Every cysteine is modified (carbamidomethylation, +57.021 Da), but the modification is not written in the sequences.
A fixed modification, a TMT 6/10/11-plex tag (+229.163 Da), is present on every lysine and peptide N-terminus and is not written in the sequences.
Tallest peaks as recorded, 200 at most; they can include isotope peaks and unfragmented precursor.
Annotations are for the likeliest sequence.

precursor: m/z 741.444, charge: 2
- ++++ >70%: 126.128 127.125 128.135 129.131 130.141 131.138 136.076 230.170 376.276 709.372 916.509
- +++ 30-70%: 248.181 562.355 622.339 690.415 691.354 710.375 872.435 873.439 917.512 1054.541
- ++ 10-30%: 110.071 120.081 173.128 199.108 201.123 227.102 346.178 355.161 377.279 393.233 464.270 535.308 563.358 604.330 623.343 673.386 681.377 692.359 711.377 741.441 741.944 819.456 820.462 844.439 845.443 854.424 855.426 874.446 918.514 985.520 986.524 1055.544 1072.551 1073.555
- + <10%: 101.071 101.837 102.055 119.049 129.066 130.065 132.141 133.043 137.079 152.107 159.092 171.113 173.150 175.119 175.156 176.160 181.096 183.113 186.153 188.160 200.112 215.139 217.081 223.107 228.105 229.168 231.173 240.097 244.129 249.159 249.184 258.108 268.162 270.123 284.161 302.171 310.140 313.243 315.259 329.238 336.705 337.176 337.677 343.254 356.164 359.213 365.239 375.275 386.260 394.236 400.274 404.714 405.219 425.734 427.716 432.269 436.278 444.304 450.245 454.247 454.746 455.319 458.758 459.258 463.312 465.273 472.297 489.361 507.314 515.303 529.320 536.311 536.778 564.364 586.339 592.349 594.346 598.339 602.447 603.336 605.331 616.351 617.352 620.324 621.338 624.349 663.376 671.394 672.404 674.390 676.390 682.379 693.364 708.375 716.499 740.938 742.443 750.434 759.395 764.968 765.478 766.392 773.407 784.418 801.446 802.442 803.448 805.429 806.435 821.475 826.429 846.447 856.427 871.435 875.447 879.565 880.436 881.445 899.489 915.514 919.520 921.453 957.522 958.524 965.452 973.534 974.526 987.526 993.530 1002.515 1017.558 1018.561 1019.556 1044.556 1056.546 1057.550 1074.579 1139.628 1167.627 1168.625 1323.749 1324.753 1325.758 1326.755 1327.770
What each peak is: y1 +K = 376.276 | y2 +L = 489.361 | y3 +I = 602.447 | y7 = 1139.628 | b1 +L = 343.254 | b2 +E = 472.297 | b3 +M = 603.336 | b4 +Y = 766.392 | b5 +N = 880.436 | b6 +I = 993.530 | a1 = 315.259 | a2 = 444.304 | p²⁺ = 741.441 | Imm-E = 102.055 | Imm-Y = 136.076 | whole tag = 230.170 | reporter ion = 126.128 | reporter ion = 127.125 | reporter ion = 128.135 | reporter ion = 129.131 | reporter ion = 130.141 | reporter ion = 131.138 | reporter ion+i = 132.141 | Imm-Y+i = 137.079 | whole tag+i = 231.173 | y1+i = 377.279 | p²⁺+i = 741.944 | p²⁺+2i = 742.443 | b5+i = 881.445
Putative peptide: LEMYNILK - 0.99
Elemental formula: C63[13C]8H118N12[15N]2O17S; Calculated monoisotopic mass: 1480.8729 Da; Backbone bonds with an ion: 7 of 7; Source protein: Threonine--tRNA ligase 1, cytoplasmic (TARS1, P26639); Organism: Homo sapiens; Residues the ladder does not order: none

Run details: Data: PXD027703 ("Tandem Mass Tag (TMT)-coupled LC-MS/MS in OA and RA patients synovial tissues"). The biological material was derived from Homo sapiens. Experimental condition: run type: fraction series; material: synovial tissue; mixed groups: rheumatoid arthritis pools and osteoarthritis pools; extract: high pH reversed-phase peptide fraction. Digestion: trypsin. The fragmentation method was HCD, and the measurements were made on Q Exactive.